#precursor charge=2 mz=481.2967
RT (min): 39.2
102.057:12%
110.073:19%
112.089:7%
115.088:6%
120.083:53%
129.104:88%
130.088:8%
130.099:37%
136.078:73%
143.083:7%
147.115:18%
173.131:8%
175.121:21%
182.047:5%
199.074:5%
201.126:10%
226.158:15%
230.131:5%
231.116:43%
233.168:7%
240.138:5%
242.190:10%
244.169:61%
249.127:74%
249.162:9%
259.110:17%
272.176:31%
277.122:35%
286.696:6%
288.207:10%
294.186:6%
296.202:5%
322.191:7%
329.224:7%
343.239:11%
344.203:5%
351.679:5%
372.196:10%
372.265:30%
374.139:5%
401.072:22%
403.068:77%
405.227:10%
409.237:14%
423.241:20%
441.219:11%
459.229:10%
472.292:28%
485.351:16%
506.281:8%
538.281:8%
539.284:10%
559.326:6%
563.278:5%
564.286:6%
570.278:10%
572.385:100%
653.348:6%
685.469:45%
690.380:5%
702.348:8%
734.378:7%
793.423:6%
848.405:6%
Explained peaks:
147.115: y1 +K
244.169: y2 +P
372.265: y3 +K
485.351: y4 +L
572.385: y5 +S
286.696: y5++
685.469: y6 +I
343.239: y6++
277.122: b2 +EF
129.104: y1-H2O
130.088: y1-NH3
226.158: y2-H2O
259.110: b2-H2O
372.196: b3-H2O
459.229: b4-H2O
102.057: a1
249.127: a2
472.292: parent-H2O++
173.131: internal-IS-CO
201.126: internal-IS
242.190: internal-LK
329.224: internal-SLK
120.083: imm. F
Sequence: EFISLKPK, 99%
PTMs: none
Molecular formula: C46H76N10O12
Mass error: +15.0 ppm
Matched intensity: 54%
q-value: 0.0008
Protein: ABC transporter ATP-binding protein (RAK27_16595, A0AAW9K7V0)

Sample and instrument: Sample details: material: bacterial cells; medium: meat simulation medium; time: exponential growth phase. The digestion used trypsin. Measured on Q Exactive HF-X (HCD).